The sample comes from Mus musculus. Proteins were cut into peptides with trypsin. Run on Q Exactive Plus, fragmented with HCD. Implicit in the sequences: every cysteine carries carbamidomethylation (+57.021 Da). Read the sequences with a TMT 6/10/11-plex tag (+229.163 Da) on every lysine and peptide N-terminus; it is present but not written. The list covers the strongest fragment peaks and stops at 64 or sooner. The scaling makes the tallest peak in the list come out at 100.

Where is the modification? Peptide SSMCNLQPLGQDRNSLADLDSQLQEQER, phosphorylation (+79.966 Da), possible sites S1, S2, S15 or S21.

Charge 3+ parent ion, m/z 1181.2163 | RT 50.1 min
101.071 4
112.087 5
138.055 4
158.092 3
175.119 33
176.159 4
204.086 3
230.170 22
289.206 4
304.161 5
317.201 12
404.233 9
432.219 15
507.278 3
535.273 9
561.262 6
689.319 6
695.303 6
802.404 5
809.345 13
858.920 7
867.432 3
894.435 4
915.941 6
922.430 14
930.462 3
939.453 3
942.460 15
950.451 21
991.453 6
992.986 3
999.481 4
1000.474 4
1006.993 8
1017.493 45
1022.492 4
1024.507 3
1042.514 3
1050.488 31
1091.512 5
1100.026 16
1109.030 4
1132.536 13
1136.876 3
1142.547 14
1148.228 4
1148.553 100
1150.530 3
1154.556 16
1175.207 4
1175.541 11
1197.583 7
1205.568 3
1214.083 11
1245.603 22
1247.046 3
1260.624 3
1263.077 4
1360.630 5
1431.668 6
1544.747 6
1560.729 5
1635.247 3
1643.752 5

The modification is assigned to S15: SSMCNLQPLGQDRNS(ph)LADLDSQLQEQER. Localization to S15 is in line with y8 at 1017.493, y10 at 1245.603 and y13 at 1544.747; localization to S21 is not. The modification must be on S15, not on S2, to fit b5 at 809.345, b6 at 922.430 and b7 at 1050.488. On the basis of b5 at 809.345, b6 at 922.430 and b7 at 1050.488, the site that fits is S15, not S1.

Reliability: near certain, 99%
Peak identities: 101.07: immonium Q, 112.09: immonium R-NH3, 158.09: y1-NH3, 175.12: y1, 230.17: intact tag, 289.21: a1, 304.16: y2, 317.20: b1, 404.23: b2, 432.22: y3, 507.28: a3, 535.27: b3, 561.26: y4, 689.32: y5, 695.30: b4, 802.40: y6, 809.35: b5, 858.92: b13^2, 894.44: a6, 915.94: b14^2, 922.43: b6, 930.46: y7, 942.46: y16-H3PO4^2, 950.45: b15-H3PO4^2, 991.45: y16^2, 999.48: y8-H2O, 1000.47: y8-NH3, 1006.99: b16-H3PO4^2, 1017.49: y8, 1022.49: a7, 1042.51: b17-H3PO4^2, 1050.49: b7, 1100.03: b18-H3PO4^2, 1148.55: precursor-H3PO4^3, 1175.21: precursor-H2O^3, 1175.54: precursor-NH3^3, 1197.58: y21-H3PO4^2, 1214.08: b20-H3PO4^2, 1245.60: y10, 1260.62: b9, 1263.08: b20^2, 1360.63: y11, 1431.67: y12, 1544.75: y13, 1560.73: b12